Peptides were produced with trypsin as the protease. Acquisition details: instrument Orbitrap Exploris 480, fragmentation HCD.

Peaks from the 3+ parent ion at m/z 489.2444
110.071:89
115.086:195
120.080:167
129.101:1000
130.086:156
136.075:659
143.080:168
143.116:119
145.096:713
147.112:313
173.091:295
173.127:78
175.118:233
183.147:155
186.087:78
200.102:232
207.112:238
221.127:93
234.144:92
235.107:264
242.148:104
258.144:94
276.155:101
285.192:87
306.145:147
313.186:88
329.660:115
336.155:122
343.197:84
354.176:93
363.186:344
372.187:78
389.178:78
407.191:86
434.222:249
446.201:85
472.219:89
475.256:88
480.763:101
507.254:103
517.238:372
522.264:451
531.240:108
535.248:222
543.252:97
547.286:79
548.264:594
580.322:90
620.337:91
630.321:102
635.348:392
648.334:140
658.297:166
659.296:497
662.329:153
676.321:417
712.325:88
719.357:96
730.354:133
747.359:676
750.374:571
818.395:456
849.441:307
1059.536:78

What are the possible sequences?
TAYAAGLAAQNASEK
Confidence: secure

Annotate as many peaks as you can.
{"129.101": "y1-H2O", "145.096": "a2", "747.359": "y7", "136.075": "imm. Y", "548.264": "y5", "659.296": "y6-NH3", "818.395": "y8", "676.321": "y6", "517.238": "b6-H2O", "363.186": "y3", "147.112": "y1", "173.091": "b2", "235.107": "int AY", "434.222": "y4", "207.112": "int AY-CO", "200.102": "int AQ", "535.248": "b6", "115.086": "int AA-CO", "143.080": "int AA", "130.086": "y1-NH3", "306.145": "int AYA", "648.334": "b7", "336.155": "b3", "329.660": "y6-H2O^2", "531.240": "y5-NH3", "242.148": "int AGL", "507.254": "a6", "630.321": "b7-H2O", "276.155": "y2", "258.144": "y2-H2O", "620.337": "a7", "313.186": "int AAGL", "407.191": "b4", "389.178": "b4-H2O", "186.087": "int NA", "1059.536": "y11"}